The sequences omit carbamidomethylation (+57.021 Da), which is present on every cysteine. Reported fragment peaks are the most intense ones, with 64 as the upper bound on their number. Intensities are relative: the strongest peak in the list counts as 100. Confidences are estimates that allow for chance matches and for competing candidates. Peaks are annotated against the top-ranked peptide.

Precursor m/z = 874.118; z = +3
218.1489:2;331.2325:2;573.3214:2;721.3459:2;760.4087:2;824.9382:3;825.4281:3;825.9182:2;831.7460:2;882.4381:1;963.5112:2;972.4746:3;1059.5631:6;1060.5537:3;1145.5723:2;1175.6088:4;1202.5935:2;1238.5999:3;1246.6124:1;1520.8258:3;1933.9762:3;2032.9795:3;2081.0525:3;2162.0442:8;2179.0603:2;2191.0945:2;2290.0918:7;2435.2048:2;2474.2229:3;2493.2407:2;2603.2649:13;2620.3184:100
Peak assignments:
218.1489  y(2) +AK
331.2325  y(3) +L
760.4087  y(13)^2
824.9382  y(14)^2 +E
882.4381  y(15)^2 +D
1933.9762  y(17) +AV
2081.0525  y(18) +F
2435.2048  y(21) +PEQ
1246.6124  y(22)^2 +G
972.4746  b(9)
2032.9795  b(18)
2162.0442  b(19) +E
2290.0918  b(20) +Q
2474.2229  b(22) +LA
2191.0945  y(19)-18
2620.3184  precursor
Possible sequences:
* KGPEQFAVDEHPRPETTIEQLAK: high
Calculated mass: 2619.3293 Da
Share of listed intensity explained: 73%
Cleavages seen: 12 of 22
Protein match: Uncharacterized protein (NEMVEDRAFT_v1g188937, A7SEN0)
Protein positions: 212-234

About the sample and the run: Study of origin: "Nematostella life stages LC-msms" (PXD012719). The sample material stems from Nematostella vectensis. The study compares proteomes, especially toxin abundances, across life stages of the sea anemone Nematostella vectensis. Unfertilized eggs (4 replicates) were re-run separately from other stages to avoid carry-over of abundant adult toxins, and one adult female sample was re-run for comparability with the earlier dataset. Peptides were produced with trypsin as the protease. The mass spectrometer used for acquisition was Q Exactive. Where isotope peaks gave a fragment's charge, it was converted to its singly charged m/z.